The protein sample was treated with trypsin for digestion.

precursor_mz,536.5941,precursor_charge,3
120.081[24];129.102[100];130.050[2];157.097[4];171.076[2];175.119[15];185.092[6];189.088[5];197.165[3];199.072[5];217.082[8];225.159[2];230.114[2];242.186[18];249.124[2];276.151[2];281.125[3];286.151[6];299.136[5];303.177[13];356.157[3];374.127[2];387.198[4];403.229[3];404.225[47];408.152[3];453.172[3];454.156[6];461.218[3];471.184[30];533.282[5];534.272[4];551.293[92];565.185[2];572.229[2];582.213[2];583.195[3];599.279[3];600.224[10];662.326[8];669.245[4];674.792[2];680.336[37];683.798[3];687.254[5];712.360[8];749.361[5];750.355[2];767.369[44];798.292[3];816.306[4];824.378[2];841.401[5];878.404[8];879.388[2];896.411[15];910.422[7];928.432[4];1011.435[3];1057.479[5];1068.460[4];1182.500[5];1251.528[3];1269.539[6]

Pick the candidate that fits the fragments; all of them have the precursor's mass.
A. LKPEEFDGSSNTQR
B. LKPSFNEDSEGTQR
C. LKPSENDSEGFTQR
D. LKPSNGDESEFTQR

Candidate D.

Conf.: fairly high, 95%
Next best: KLPSNGDESEFTQR (very low, 5%)
Explained peaks (first sequence): 120.08 = F immonium, 157.10 = internal PS-CO, 175.12 = y1+, 185.09 = internal PS, 189.09 = internal ES-CO, 199.07 = internal ES-H2O, 217.08 = internal ES, 225.16 = b2-NH3+, 230.11 = internal TQ, 242.19 = b2+, 249.12 = internal FT, 276.15 = y4++, 281.13 = internal PSN-H2O, 286.15 = y2-NH3+, 299.14 = internal PSN, 303.18 = y2+, 356.16 = internal PSNG, 374.13 = internal SNGD, 387.20 = y3-NH3+, 404.23 = y3+, 471.18 = internal PSNGD, 533.28 = y4-H2O+, 534.27 = y4-NH3+, 551.29 = y4+, 600.22 = internal PSNGDE, 662.33 = y5-H2O+, 674.79 = y12-H2O++, 680.34 = y5+, 683.80 = y12++, 712.36 = b7+, 749.36 = y6-H2O+, 767.37 = y6+, 824.38 = b8-NH3+, 841.40 = b8+, 878.40 = y7-H2O+, 879.39 = y7-NH3+, 896.41 = y7+, 910.42 = b9-H2O+, 928.43 = b9+, 1011.44 = y8+, 1057.48 = b10+, 1068.46 = y9+, 1182.50 = y10+, 1251.53 = y11-H2O+, 1269.54 = y11+